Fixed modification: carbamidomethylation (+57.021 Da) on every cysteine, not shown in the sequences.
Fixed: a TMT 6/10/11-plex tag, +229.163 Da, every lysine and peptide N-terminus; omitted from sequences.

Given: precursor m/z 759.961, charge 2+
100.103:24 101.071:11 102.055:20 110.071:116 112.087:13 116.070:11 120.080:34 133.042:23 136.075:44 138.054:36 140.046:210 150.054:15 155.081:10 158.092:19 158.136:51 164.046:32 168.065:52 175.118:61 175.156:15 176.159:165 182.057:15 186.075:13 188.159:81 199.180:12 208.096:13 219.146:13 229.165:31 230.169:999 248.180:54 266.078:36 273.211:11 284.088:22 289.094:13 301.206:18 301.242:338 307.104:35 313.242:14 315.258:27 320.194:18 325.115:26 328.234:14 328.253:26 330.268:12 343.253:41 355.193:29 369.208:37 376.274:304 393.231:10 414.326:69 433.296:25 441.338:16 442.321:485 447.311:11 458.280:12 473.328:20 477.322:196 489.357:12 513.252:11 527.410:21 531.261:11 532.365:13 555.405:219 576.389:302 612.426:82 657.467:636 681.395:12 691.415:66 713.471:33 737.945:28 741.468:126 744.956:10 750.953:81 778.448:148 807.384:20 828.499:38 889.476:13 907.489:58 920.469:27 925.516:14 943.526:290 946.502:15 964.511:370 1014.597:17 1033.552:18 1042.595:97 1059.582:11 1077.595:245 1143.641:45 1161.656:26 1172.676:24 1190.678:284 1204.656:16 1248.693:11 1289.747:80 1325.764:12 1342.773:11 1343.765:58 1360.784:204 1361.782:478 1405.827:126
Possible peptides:
* VILGESDVTK: 99%
Modifications: only the fixed ones | Molecular formula: C62[13C]8H121N13[15N]2O21 | Calculated monoisotopic mass: 1517.9071 Da | Backbone bonds with an ion: 9 of 9 | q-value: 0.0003 | Neutral mass: 1517.907 Da | Order not shown by the fragments: none
Ions assigned: 376.274 y1, 477.322 y2, 576.389 y3, 691.415 y4, 778.448 y5, 907.489 y6, 964.511 y7, 1077.595 y8, 1190.678 y9, 442.321 b2, 555.405 b3, 612.426 b4, 741.468 b5, 828.499 b6, 943.526 b7, 1042.595 b8, 1143.641 b9, 889.476 y6-H2O, 946.502 y7-H2O, 1059.582 y8-H2O, 1172.676 y9-H2O, 925.516 b7-H2O, 301.242 a1, 414.326 a2, 527.410 a3, 713.471 a5, 1014.597 a8, 750.953 parent-H2O^2, 102.055 immonium E, 230.169 tag ion

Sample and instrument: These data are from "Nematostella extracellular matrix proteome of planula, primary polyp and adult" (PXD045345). Sample species: Nematostella vectensis. Sample conditions: material: decellularized mesoglea (extracellular matrix). Protease: trypsin. Instrument: Q Exactive.